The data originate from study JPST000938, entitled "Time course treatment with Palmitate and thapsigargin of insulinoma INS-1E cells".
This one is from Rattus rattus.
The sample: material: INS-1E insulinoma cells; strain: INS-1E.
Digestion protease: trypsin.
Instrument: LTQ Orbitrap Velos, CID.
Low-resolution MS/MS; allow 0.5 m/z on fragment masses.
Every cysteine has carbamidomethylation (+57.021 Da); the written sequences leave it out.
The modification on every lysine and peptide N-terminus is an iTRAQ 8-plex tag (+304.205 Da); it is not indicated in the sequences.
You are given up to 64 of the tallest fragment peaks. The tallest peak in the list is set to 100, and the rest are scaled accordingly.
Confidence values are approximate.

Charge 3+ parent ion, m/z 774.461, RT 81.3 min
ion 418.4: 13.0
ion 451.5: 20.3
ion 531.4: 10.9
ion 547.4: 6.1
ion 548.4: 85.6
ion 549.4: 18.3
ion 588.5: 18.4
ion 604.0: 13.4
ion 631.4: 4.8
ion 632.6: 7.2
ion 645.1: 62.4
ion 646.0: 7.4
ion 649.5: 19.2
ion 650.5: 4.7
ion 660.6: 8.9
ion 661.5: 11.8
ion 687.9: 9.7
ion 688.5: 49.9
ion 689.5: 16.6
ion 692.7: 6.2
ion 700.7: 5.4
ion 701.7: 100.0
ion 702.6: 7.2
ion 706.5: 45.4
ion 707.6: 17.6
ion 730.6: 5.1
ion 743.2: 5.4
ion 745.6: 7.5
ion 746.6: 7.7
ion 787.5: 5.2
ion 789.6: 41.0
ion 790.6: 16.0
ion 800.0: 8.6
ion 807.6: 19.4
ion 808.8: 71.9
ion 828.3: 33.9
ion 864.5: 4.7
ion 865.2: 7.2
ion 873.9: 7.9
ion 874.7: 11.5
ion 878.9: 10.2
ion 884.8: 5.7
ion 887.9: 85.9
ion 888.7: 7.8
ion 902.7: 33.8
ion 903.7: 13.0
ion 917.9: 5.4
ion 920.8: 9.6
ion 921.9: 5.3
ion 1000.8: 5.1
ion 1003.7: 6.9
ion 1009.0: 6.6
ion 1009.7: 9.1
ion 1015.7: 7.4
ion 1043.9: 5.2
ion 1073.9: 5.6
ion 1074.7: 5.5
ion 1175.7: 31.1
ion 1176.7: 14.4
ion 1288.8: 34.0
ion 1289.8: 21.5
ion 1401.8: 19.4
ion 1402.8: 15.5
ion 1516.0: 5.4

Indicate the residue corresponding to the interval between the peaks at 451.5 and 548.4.
The two peaks differ by 96.9; this matches proline (P), residue mass 97.1.

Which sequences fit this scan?
1. IITLEEGDLILTGTPK, 0.99

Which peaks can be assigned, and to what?
ion	m/z
y1	451.5
y2	548.4
y3	649.5
y4	706.5
y5	807.6
y6	920.8
b1	418.4
b2	531.4
b4	745.6
b5	874.7
b6	1003.7
b8	1175.7
b8(2+)	588.5
b9	1288.8
b9(2+)	645.1
b10	1401.8
b10(2+)	701.7
b12(2+)	808.8
b14(2+)	887.9
y7-18	1015.7
b13-18(2+)	828.3
y2 M+1	549.4
y3 M+1	650.5
y4 M+1	707.6
y6 M+1	921.9
b8 M+1	1176.7
b9 M+1	1289.8
b10 M+1	1402.8

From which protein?
Oxaloacetate tautomerase FAHD1, mitochondrial (Fahd1, Q6AYQ8, Rattus norvegicus), residues 176 to 191.

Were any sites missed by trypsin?
None were missed.

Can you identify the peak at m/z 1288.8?
m/z 1288.8 corresponds to b9, i.e. the first 9 residues (IITLEEGDL), charge 1+.